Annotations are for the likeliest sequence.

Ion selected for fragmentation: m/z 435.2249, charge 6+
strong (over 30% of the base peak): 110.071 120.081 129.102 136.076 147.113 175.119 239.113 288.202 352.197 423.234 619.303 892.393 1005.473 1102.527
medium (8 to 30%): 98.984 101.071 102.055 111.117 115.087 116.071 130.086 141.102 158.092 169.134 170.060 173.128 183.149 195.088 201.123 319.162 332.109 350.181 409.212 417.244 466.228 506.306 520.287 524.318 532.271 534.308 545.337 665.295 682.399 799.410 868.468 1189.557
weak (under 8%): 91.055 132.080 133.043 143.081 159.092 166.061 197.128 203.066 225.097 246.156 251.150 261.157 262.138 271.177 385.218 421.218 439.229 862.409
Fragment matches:
175.12,y1
246.16,y2
545.34,y5
682.40,y6
385.22,y7++
665.30,b10++
158.09,y1-NH3
862.41,b14-NH3++
421.22,int(VPSH)
101.07,Q immonium
102.06,E immonium
110.07,H immonium
133.04,C(cam) immonium
136.08,Y immonium
Possible sequences: {"KPVDEYKDC(cam)H(cam)LAQVPSHTVVAR": "15%", "KPVDEYK(cam)DC(cam)HLAQVPSHTVVAR": "10%"}
Precursor neutral mass: 2605.306 Da

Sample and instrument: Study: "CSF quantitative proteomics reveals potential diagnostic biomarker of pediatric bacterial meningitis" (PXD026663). The biological source of the sample is Homo sapiens. The proteins had been digested by trypsin. Instrument for these spectra: Q Exactive. Where isotope peaks gave a fragment's charge, it was converted to its singly charged m/z.